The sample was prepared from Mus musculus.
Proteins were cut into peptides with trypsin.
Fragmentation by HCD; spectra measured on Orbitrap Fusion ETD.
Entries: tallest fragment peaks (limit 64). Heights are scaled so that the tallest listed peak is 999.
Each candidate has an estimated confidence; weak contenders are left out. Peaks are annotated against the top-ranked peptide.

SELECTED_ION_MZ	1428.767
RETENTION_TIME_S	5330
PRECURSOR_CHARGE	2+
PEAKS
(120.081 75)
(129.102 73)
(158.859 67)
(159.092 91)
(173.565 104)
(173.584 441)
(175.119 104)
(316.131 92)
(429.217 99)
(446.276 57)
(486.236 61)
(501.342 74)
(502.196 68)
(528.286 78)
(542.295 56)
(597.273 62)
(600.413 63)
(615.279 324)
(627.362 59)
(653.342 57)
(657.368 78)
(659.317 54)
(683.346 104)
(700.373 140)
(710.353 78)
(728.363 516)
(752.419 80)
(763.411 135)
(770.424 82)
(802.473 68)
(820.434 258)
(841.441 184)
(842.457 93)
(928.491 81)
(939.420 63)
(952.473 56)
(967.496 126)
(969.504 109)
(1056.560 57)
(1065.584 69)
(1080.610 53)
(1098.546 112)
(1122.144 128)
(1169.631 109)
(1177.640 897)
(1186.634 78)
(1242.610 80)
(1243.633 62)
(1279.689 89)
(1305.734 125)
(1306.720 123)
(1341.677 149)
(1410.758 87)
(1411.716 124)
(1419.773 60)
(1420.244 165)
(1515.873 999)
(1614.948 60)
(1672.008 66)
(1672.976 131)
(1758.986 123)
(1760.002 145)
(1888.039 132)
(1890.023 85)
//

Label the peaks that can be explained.
y1 +R at 175.119 | y4 +TGI at 446.276 | y7 +PGY at 763.411 | y8 +G at 820.434 | y9 +F at 967.496 | y11 +PL at 1177.640 | y12 +K at 1305.734 | y14 +PL at 1515.873 | y15 +V at 1614.948 | y17 +SG at 1758.986 | y18 +E at 1888.039 | b4 at 486.236 | b5 +E at 615.279 | b6 +L at 728.363 | b7 +I at 841.441 | b8 +Q at 969.504 | b9 +E at 1098.546 | b11 +SG at 1242.610 | b12 +V at 1341.677 | b17 at 1890.023 | b5-H2O at 597.273 | b6-H2O at 710.353 | b8-NH3 at 952.473 | a6 at 700.373 | parent-H2O²⁺ at 1419.773 | parent-NH3²⁺ at 1420.244 | internal-EW at 316.131 | internal-WEL at 429.217 | internal-GEWE at 502.196 | internal-WELI at 542.295 | Imm-F at 120.081 | Imm-W at 159.092 | y17 iso1 at 1760.002

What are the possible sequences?
1. IGEWELIQESGVPLKPLFGPGYTGIR [very high]

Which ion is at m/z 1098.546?
For m/z 1098.546, the assignment is b9: the first 9 residues (IGEWELIQE), charge 1+.

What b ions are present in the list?
b4, b5, b6, b7, b8, b9, b11, b12 and b17.

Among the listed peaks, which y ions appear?
y1, y4, y7, y8, y9, y11, y12, y14, y15, y17 and y18.